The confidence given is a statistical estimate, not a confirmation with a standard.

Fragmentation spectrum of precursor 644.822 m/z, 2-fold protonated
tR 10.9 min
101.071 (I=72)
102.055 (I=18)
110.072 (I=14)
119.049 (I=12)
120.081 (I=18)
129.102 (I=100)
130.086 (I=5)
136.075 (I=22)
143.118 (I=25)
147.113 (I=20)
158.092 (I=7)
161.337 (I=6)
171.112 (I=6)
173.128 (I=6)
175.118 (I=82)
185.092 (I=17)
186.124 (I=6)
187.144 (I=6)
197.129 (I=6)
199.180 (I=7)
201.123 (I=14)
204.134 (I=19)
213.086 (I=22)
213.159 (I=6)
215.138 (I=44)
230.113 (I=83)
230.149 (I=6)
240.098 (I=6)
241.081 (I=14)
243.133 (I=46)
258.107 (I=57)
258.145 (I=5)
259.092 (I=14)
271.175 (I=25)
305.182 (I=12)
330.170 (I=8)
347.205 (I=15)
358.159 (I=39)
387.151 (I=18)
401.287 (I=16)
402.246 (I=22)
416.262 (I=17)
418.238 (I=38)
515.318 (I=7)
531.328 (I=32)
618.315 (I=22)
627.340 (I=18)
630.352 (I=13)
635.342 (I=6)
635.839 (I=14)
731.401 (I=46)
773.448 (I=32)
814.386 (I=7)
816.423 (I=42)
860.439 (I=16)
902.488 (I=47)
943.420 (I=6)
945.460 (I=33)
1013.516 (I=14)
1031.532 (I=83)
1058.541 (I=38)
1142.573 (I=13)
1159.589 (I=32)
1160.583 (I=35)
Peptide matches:
1. AE(+57.02)EEELIATAR (prob. 45%)
2. (+57.02)-AEEEELIATAR (prob. 35%)
The fragments leave the site open.
Precursor neutral mass: 1287.629 Da
Assigned peaks for the leading candidate:
230.113  a2+
1031.532  y9+
175.118  y1+
258.107  b2+
902.488  y8+
418.238  y4+
531.328  y5+
773.448  y7+
102.055  Imm-E
387.151  b3+
347.205  y3+
1013.516  y9-H2O+
158.092  y1-NH3+
240.098  b2-H2O+

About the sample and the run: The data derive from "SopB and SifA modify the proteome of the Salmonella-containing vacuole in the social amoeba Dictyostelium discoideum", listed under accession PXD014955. Species in the dataset: Dictyostelium discoideum and Salmonella enterica subsp. enterica serovar Typhimurium str. 14028S. Conditions of this sample: fraction: gel slice 2. Proteolysis was carried out with trypsin. Spectra were recorded on Q Exactive using HCD fragmentation.